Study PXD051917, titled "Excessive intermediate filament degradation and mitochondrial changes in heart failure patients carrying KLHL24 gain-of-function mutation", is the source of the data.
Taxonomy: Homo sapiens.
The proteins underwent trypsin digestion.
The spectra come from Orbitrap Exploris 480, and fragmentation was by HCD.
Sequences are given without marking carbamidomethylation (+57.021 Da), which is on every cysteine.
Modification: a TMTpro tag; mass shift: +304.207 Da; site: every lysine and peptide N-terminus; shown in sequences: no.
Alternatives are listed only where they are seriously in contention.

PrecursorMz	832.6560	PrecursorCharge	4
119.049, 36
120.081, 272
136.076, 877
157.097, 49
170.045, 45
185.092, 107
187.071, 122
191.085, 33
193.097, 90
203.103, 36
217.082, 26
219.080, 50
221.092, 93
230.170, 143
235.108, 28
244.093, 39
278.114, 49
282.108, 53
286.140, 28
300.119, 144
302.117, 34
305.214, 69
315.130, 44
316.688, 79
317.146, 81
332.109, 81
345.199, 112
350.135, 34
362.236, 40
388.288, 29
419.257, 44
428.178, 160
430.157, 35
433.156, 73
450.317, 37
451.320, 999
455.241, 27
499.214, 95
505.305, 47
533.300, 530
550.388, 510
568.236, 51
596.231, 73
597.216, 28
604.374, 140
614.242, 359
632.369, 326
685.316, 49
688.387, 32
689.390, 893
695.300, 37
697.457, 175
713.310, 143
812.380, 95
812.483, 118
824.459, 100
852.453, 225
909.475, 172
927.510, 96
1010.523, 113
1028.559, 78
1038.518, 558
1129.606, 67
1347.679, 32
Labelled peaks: imm(F) = 120.081 | imm(Y) = 136.076 | internal VG = 157.097 | internal PS = 185.092 | internal GE = 187.071 | internal MS-CO = 191.085 | internal GY-CO = 193.097 | internal TT = 203.103 | internal TD = 217.082 | internal MS = 219.080 | internal GY = 221.092 | internal DQ = 244.093 | internal GYG = 278.114 | internal PSD-H2O = 282.108 | internal ADV = 286.140 | internal PSD = 300.119 | tag ion = 305.214 | internal DQA = 315.130 | internal TDD = 332.109 | internal YGE = 350.135 | b1+ = 362.236 | b2+ = 419.257 | internal PSDQ = 428.178 | internal DQAD = 430.157 | internal TTDD = 433.156 | y1+ = 451.320 | internal PSDQA = 499.214 | a3+ = 505.305 | b3+ = 533.300 | y2+ = 550.388 | a4+ = 604.374 | internal PSDQAD = 614.242 | b4+ = 632.369 | b5+ = 689.390 | y3+ = 697.457 | y4+ = 812.483 | a6+ = 824.459 | b6+ = 852.453 | b7+ = 909.475 | y5+ = 927.510 | a8+ = 1010.523 | y6+ = 1028.559 | b8+ = 1038.518 | y7+ = 1129.606 | y9+ = 1347.679
Top hit: GGNVGYGEPSDQADVVMSMTTDDFVK
Posterior probability: 99%
PTMs: only the fixed ones; Molecular formula: C130[13C]14H225N31[15N]4O50S2; Theoretical neutral mass: 3326.5932 Da; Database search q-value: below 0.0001; Source protein: Hydroxysteroid dehydrogenase-like protein 2 (HSDL2, Q6YN16); Precursor neutral mass: 3326.595 Da; Order not shown by the fragments: P9-M17, S18-M19